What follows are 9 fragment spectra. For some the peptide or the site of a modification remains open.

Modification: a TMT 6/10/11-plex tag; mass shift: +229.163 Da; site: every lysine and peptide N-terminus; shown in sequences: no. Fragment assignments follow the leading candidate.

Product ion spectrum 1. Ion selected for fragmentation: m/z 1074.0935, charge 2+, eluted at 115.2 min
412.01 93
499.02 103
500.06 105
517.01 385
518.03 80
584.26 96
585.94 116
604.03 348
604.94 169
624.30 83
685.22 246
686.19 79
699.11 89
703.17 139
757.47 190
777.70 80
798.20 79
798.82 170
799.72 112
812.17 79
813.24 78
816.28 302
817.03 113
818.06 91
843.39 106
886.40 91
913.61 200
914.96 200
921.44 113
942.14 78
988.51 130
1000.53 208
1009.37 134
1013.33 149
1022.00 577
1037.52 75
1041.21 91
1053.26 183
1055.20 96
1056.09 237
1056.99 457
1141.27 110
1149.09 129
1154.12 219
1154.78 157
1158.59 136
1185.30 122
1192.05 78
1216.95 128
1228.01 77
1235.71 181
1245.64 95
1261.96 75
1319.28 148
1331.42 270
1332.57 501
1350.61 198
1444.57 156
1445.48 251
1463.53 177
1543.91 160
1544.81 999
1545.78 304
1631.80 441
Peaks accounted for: 517.01 -> y5 | 604.03 -> y6 | 703.17 -> y7 | 816.28 -> y8 | 685.22 -> b4 | 913.61 -> b6 | 1000.53 -> b7 | 1543.91 -> b12 | 499.02 -> y5-H2O | 500.06 -> y5-NH3 | 1332.57 -> y13-NH3 | 1445.48 -> y14-NH3 | 1331.42 -> b10 or y13-H2O | 1444.57 -> b11 or y14-H2O | 518.03 -> y5 isotope | 604.94 -> y6 isotope
Putative peptide: QITIIDSPSFIVSPLNSS (moderate, 80%)
Observed mass: 2146.172 Da

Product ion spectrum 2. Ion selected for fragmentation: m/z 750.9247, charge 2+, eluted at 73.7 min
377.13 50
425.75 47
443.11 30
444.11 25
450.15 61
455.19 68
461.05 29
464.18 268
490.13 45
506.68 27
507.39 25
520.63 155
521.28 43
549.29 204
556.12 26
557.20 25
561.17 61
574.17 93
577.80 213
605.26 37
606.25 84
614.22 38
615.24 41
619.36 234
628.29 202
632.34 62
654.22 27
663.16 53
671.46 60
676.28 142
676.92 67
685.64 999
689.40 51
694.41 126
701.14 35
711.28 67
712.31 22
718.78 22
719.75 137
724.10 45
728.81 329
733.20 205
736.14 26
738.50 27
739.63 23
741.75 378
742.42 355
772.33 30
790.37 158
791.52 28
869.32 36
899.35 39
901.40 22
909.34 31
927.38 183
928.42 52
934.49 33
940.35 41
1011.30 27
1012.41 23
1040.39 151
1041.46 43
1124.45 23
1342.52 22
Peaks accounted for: 461.05 -> y5 | 574.17 -> y6 | 711.28 -> y7 | 869.32 -> y9 | 940.35 -> y10 | 1011.30 -> y11 | 1124.45 -> y12 | 377.13 -> b1 | 490.13 -> b2 | 561.17 -> b3 | 632.34 -> b4 | 689.40 -> b5 | 790.37 -> b6 | 927.38 -> b7 | 464.18 -> b7^2+ | 1040.39 -> b8 | 520.63 -> b8^2+ | 549.29 -> b9^2+ | 577.80 -> b10^2+ | 628.29 -> b11^2+ | 685.64 -> b12^2+ | 443.11 -> y5-H2O | 556.12 -> y6-H2O | 614.22 -> b4-H2O | 772.33 -> b6-H2O | 909.34 -> b7-H2O | 619.36 -> b11-H2O^2+ | 676.28 -> b12-H2O^2+ | 741.75 -> prec-H2O^2+ | 712.31 -> y7 isotope | 791.52 -> b6 isotope | 928.42 -> b7 isotope | 1041.46 -> b8 isotope
Putative peptide: FLAAGTHLGGTNL (very strong, 99%)
Formula: C65[13C]4H110N17[15N]O19
Calculated monoisotopic mass: 1499.8299 Da
Bond coverage: 12 of 12
Observed mass: 1499.835 Da

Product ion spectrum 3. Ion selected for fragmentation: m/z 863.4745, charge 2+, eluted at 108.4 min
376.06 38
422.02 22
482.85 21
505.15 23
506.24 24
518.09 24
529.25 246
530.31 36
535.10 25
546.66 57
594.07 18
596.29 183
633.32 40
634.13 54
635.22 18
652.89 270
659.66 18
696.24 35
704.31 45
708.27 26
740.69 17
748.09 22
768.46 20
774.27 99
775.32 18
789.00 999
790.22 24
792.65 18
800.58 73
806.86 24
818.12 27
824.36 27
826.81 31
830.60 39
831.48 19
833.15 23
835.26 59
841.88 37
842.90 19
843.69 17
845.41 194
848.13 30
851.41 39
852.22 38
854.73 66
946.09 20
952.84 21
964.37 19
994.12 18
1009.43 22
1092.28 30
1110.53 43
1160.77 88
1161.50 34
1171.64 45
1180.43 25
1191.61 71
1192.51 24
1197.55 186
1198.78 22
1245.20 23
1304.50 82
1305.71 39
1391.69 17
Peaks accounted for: 422.02 -> y4 | 535.10 -> y5 | 634.13 -> y6 | 1197.55 -> y11 | 529.25 -> b3 | 851.41 -> b6 | 1191.61 -> b9 | 1391.69 -> b11 | 518.09 -> y5-NH3 | 530.31 -> b3 isotope | 635.22 -> y6 isotope | 1192.51 -> b9 isotope
Putative peptide: ALDPPQLQVISNAM (very strong, 99%)
Formula: C73[13C]4H129N18[15N]O23S
Calculated monoisotopic mass: 1724.9334 Da
Bond coverage: 6 of 13
Protein: ATP-dependent RNA helicase DHX29 (DHX29, Q7Z478)
Protein's organism: Homo sapiens
Observed mass: 1724.934 Da

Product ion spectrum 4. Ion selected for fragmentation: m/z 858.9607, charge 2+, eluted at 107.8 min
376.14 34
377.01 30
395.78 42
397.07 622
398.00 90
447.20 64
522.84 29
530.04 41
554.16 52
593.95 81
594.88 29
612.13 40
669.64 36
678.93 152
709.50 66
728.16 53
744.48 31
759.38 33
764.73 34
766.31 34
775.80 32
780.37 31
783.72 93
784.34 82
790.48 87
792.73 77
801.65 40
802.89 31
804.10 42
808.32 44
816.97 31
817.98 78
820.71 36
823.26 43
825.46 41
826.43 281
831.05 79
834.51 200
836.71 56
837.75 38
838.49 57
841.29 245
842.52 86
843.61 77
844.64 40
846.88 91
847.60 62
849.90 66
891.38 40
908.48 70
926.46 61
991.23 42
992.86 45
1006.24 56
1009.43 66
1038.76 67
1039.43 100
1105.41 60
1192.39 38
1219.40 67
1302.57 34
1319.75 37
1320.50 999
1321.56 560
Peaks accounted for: 397.07 -> y4 | 612.13 -> y6 | 1039.43 -> y10 | 1105.41 -> b8 | 1192.39 -> b9 | 1320.50 -> b10 | 1302.57 -> b10-H2O | 398.00 -> y4 isotope | 1321.56 -> b10 isotope
Putative peptide: FFGPNAEISQPPAL (strong, 95%)
Formula: C78[13C]4H122N17[15N]O22
Calculated monoisotopic mass: 1715.9086 Da
Bond coverage: 4 of 13
Protein: Ribosome quality control complex subunit TCF25 (TCF25, Q9BQ70)
Protein's organism: Homo sapiens
Observed mass: 1715.907 Da

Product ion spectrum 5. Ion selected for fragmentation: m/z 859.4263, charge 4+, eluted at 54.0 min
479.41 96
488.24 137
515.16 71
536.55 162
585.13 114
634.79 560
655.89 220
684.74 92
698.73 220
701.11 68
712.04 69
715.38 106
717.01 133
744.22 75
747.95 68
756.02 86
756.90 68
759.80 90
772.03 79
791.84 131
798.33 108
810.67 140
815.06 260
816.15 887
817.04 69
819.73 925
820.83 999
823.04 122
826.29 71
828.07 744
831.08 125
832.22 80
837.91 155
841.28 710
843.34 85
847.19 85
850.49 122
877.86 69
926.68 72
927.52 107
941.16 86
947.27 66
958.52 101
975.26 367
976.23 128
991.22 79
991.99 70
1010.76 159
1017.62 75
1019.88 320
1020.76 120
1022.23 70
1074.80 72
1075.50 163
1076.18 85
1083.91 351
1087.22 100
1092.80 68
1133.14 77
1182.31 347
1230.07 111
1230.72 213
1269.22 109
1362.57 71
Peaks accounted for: 841.28 -> y7 | 1019.88 -> y20^2+ | 1182.31 -> y23^2+ | 1230.72 -> y24^2+ | 820.83 -> y24^3+ | 488.24 -> b6^2+ | 791.84 -> b12^2+ | 1269.22 -> b22^2+ | 958.52 -> b6-NH3 | 634.79 -> b9^2+ or y12^2+ | 1083.91 -> y21^2+ or b18^2+
Putative peptide: RPQYSNPPVQGEVME[-18.0106]GADNQGAGEQGRPVR (very weak, 35%) or RPQYSNPPVQGE[-18.0106]VMEGADNQGAGEQGRPVR (very weak, 20%) or RPQYSNPPVQGEVMEGAD[-18.0106]NQGAGEQGRPVR (very weak, 15%) or RPQYSNPPVQGEVMEGADNQGAGE[-18.0106]QGRPVR (very weak, 10%)
Observed mass: 3433.676 Da

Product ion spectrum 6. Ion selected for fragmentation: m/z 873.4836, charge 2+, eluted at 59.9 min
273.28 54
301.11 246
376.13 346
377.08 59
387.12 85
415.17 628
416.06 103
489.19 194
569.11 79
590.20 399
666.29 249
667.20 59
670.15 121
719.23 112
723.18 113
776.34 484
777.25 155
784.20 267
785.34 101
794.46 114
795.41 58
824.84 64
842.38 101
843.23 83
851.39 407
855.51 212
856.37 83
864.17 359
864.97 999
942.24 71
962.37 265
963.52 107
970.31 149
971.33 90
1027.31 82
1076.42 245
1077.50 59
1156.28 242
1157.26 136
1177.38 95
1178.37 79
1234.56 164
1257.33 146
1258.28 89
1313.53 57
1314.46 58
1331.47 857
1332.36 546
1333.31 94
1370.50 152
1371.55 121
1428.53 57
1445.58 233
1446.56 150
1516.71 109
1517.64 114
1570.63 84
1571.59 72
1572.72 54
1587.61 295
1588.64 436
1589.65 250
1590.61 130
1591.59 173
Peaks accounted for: 376.13 -> y1 | 489.19 -> y2 | 590.20 -> y3 | 719.23 -> y4 | 776.34 -> y5 | 962.37 -> y6 | 1076.42 -> y7 | 1177.38 -> y8 | 1234.56 -> y9 | 1331.47 -> y10 | 666.29 -> y10^2+ | 1445.58 -> y11 | 723.18 -> y11^2+ | 301.11 -> b1 | 415.17 -> b2 | 569.11 -> b4 | 670.15 -> b5 | 784.20 -> b6 | 970.31 -> b7 | 1027.31 -> b8 | 1156.28 -> b9 | 1257.33 -> b10 | 1370.50 -> b11 | 1313.53 -> y10-H2O | 1314.46 -> y10-NH3 | 1428.53 -> y11-NH3 | 387.12 -> a2 | 942.24 -> a7 | 864.17 -> prec-H2O^2+ | 377.08 -> y1 isotope | 416.06 -> b2 isotope | 777.25 -> y5 isotope | 785.34 -> b6 isotope | 963.52 -> y6 isotope | 971.33 -> b7 isotope | 1077.50 -> y7 isotope | 1157.26 -> b9 isotope | 1178.37 -> y8 isotope | 1258.28 -> b10 isotope | 1332.36 -> y10 isotope | 1371.55 -> b11 isotope | 1446.56 -> y11 isotope
Putative peptide: ANPGTNWGETLK (very strong, 99%)
Formula: C72[13C]8H126N18[15N]2O23
Calculated monoisotopic mass: 1744.9514 Da
Bond coverage: 11 of 11
Protein: Trinucleotide repeat-containing gene 6C protein (TNRC6C, Q9HCJ0)
Protein's organism: Homo sapiens
Observed mass: 1744.953 Da

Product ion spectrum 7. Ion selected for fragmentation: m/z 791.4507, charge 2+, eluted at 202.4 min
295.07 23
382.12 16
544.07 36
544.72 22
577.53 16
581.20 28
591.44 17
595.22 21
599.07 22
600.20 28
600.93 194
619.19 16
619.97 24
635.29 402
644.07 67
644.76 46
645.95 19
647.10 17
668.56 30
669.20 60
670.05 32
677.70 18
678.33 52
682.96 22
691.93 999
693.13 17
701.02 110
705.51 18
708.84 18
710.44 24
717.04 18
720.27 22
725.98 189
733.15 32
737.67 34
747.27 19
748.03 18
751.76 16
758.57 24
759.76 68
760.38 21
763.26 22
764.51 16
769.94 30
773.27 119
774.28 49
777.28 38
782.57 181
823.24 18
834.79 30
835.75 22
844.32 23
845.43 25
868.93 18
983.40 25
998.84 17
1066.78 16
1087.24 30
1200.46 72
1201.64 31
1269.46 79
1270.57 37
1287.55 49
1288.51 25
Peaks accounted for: 295.07 -> y2 | 644.07 -> b4 | 844.32 -> b6 | 1087.24 -> b8 | 1200.46 -> b9 | 1287.55 -> b10 | 720.27 -> y6-H2O | 1269.46 -> b10-H2O | 782.57 -> prec-H2O^2+ | 1201.64 -> b9 isotope | 1288.51 -> b10 isotope
Putative peptide: ITISSLQDLSIY (moderate, 70%)
Observed mass: 1580.887 Da

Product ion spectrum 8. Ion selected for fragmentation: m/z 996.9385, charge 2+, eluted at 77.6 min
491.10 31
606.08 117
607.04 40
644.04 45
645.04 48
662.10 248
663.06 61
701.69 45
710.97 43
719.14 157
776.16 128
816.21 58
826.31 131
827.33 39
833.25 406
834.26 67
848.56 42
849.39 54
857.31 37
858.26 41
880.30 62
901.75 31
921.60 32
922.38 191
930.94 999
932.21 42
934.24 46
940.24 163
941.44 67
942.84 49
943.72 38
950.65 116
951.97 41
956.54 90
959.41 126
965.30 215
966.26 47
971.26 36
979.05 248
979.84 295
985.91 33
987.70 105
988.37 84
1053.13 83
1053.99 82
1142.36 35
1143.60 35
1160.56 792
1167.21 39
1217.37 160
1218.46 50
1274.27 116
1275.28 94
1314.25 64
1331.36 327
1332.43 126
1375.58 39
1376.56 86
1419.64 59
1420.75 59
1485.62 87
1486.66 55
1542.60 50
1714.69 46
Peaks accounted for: 662.10 -> y8 | 719.14 -> y9 | 776.16 -> y10 | 833.25 -> y11 | 1053.13 -> y13 | 1167.21 -> y14 | 606.08 -> b4 | 826.31 -> b6 | 940.24 -> b7 | 1160.56 -> b9 | 1217.37 -> b10 | 1274.27 -> b11 | 1331.36 -> b12 | 1485.62 -> b14 | 1542.60 -> b15 | 644.04 -> y8-H2O | 816.21 -> y11-NH3 | 922.38 -> b7-H2O | 1142.36 -> b9-H2O | 979.05 -> b8-H2O or y12-NH3 | 987.70 -> prec-H2O^2+ | 607.04 -> b4 isotope | 827.33 -> b6 isotope | 834.26 -> y11 isotope | 941.44 -> b7 isotope | 1218.46 -> b10 isotope | 1275.28 -> b11 isotope | 1332.43 -> b12 isotope | 1486.66 -> b14 isotope
Putative peptide: GFGDGYNGYGGGPGGGNFGG (very strong, 99%)
Formula: C85[13C]4H118N23[15N]O29
Calculated monoisotopic mass: 1991.8601 Da
Bond coverage: 9 of 19
Protein: Heterogeneous nuclear ribonucleoproteins A2/B1 (HNRNPA2B1, P22626)
Protein's organism: Homo sapiens
Observed mass: 1991.862 Da

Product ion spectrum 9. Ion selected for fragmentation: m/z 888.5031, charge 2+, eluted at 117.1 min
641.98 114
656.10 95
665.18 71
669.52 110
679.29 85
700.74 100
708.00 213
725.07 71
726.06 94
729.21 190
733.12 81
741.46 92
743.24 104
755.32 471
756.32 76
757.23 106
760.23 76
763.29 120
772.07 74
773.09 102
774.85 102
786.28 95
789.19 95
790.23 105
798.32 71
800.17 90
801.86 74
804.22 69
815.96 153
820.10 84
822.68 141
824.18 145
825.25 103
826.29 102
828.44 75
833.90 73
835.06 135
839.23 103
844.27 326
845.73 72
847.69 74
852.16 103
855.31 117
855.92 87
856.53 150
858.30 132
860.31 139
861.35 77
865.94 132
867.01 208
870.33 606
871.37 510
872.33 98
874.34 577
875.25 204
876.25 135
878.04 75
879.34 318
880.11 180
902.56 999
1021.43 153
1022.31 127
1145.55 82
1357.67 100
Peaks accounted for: 874.34 -> y9 | 1021.43 -> y10 | 755.32 -> b5 | 902.56 -> b6 | 1357.67 -> b11 | 879.34 -> prec-H2O^2+ | 756.32 -> b5 isotope | 875.25 -> y9 isotope | 1022.31 -> y10 isotope
Putative peptide: LGELLFPSSLAGETL (moderate, 70%)
Observed mass: 1774.992 Da

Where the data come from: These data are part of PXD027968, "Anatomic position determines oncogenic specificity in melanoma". Sample origin: Homo sapiens. Recorded for this sample: strain: WM3918; material: melanoma cells; genotype: CRKL overexpression; extract: anti-V5 immunoprecipitation; multiplexed groups: V5-tagged CRKL bait (6 replicates) and untagged CRKL control (5 replicates). The sample was digested using trypsin. Measured on Orbitrap Fusion Lumos (CID). MS2 resolution: low (0.5 m/z tolerance).